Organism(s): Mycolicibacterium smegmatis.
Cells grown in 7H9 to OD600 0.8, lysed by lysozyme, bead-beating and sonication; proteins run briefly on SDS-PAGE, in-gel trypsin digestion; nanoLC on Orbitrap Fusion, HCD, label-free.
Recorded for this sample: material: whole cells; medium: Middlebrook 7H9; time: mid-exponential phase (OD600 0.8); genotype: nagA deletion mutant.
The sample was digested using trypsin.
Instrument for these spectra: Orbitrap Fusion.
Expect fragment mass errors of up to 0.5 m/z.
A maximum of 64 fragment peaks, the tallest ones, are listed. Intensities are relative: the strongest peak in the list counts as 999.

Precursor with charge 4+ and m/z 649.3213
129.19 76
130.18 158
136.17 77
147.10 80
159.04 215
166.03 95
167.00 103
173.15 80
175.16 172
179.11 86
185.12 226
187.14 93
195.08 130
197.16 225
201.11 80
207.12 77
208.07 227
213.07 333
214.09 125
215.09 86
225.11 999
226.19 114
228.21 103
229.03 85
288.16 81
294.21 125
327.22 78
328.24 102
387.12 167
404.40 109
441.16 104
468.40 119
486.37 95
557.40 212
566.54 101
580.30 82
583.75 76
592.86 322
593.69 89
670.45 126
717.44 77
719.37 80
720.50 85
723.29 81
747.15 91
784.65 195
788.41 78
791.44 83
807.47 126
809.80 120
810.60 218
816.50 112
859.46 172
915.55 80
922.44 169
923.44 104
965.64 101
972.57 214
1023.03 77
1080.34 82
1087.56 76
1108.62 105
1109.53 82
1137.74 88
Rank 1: SHPDLDVNSHGLTLWDLDREFK [near certain]
Modified residues: none
Elemental formula: C115H172N32O37
Theoretical neutral mass: 2593.2561 Da
Error: -0.0 ppm
Explained intensity: 34%
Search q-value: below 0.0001
Protein match: Multifunctional 2-oxoglutarate metabolism enzyme (kgd, A0R2B1)
Protein positions: 399-420
Residues the ladder does not order: S1-H2, P3-L5, D6-H10, L12-L14, L17-E20
Labelled peaks: b2 (225.11) | a2 (197.16) | imm W (159.04) | y7 (922.44) | y1-NH3 (130.18) | y6 (807.47) | y2 (294.21) | y6++ (404.40) | y8 (1108.62) | y7 isotope (923.44) | y16++ or b9 (965.64) | y12++ (747.15) | b11++ (580.30) | y8 isotope (1109.53) | y1 (147.10) | y17++ (1023.03) | b2-H2O (207.12) | y1-H2O (129.19)